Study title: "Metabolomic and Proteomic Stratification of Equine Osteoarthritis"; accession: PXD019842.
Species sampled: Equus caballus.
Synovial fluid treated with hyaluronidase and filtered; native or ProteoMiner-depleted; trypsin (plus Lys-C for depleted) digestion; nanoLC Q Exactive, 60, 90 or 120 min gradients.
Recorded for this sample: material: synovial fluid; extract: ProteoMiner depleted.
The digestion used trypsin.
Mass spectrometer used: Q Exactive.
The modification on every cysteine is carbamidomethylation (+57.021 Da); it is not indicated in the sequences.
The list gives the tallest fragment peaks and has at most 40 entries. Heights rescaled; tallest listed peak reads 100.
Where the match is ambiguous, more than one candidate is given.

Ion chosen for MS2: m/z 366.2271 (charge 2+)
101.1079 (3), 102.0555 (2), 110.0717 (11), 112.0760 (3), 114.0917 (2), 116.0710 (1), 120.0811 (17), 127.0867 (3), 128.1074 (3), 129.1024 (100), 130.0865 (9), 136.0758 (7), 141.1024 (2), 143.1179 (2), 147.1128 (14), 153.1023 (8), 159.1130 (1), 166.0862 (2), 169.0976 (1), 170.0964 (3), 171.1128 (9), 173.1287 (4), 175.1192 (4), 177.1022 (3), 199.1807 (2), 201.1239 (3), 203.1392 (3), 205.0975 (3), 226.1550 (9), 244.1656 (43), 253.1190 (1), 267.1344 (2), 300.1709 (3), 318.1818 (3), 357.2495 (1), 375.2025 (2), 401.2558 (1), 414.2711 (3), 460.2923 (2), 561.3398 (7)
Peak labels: y1 (147.1128); y2 (244.1656); y4 (414.2711); y5 (561.3398); b2 (171.1128); b3 (318.1818); y1-H2O (129.1024); y1-NH3 (130.0865); y2-H2O (226.1550); b2-H2O (153.1023); b3-H2O (300.1709); a2 (143.1179); int GFLG (375.2025); immonium K (101.1079); immonium F (120.0811)
Peptide matches:
  LGFLGPK, more likely than not, 75%
  LGFGLPK, less likely, 10%
These differ by one swap of neighbours.